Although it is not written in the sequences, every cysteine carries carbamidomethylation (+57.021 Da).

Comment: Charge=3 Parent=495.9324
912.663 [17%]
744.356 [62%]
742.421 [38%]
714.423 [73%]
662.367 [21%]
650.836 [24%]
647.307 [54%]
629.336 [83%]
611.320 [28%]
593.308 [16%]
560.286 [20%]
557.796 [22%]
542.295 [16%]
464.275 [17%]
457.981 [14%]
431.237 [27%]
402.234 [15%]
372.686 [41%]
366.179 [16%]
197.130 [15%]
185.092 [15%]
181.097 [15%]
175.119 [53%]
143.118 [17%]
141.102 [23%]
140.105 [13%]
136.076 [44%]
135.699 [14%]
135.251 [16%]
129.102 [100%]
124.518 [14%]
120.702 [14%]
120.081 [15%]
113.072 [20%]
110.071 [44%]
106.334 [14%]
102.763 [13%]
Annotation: y1 +R at 175.12, y4 +AAN at 431.24, y5 +E at 560.29, y6 +S at 647.31, y7 +P at 744.36, y7 2+ at 372.69, b6 at 629.34, b7 +L at 742.42, b6-H2O at 611.32, a7 at 714.42
Best match: RLQGSSLPSEAANR
Reliability: high
Mods: none | Chemical formula: C60H104N22O22 | Calculated monoisotopic mass: 1484.7696 Da | Cleavages seen: 6 of 13 | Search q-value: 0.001 | Protein match: Trafficking protein particle complex subunit 9 (Trappc9, Q3U0M1) | Position in protein: 270-283 | Organism: Mus musculus | Neutral mass: 1484.775 Da

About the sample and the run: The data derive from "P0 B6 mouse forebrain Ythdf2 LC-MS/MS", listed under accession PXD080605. organism=Mus musculus. Recorded for this sample: strain: C57BL/6; material: forebrain; time: postnatal day 0; genotype: Mettl14 conditional knockout (Nestin-Cre); treatment: Ythdf2 antibody pull-down; extract: co-immunoprecipitation, in-gel digest. Digest: trypsin. Fragmentation by HCD; spectra measured on Q Exactive Plus.